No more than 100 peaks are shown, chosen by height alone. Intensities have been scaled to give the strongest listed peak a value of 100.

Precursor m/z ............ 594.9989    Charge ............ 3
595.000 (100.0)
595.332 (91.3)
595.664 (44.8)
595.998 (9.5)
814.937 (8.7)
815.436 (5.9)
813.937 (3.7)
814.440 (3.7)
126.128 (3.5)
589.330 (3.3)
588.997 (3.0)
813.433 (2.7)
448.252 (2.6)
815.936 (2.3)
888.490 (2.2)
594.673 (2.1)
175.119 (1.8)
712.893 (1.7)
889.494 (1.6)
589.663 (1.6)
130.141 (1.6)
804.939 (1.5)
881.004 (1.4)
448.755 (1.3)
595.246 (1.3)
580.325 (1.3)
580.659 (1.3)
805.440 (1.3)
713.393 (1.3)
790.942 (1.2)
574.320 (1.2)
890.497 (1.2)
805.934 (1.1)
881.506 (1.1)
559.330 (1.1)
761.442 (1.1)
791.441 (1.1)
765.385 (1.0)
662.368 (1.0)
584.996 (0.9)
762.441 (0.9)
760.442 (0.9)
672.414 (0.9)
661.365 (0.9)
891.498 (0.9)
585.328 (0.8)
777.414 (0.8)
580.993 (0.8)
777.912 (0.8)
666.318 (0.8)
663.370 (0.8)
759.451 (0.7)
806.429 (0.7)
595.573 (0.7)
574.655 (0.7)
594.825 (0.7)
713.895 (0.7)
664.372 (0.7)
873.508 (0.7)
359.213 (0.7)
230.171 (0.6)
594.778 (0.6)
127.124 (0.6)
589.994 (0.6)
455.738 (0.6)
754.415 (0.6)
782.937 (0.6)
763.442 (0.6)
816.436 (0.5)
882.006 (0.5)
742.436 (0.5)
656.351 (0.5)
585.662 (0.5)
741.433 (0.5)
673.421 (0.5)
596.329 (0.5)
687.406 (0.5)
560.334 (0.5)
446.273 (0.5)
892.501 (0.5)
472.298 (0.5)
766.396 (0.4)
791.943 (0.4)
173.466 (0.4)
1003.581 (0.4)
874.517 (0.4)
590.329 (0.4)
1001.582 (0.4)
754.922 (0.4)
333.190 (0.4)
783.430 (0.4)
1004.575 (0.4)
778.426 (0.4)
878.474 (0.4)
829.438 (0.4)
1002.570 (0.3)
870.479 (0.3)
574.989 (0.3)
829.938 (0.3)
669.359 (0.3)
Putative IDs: unknown
Measured neutral mass: 1781.975 Da

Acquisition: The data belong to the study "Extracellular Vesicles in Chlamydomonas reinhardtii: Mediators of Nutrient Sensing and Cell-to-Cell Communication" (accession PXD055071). Taxon: Chlamydomonas reinhardtii. Protein cleavage by trypsin. Fragmentation by HCD; spectra measured on Orbitrap Fusion.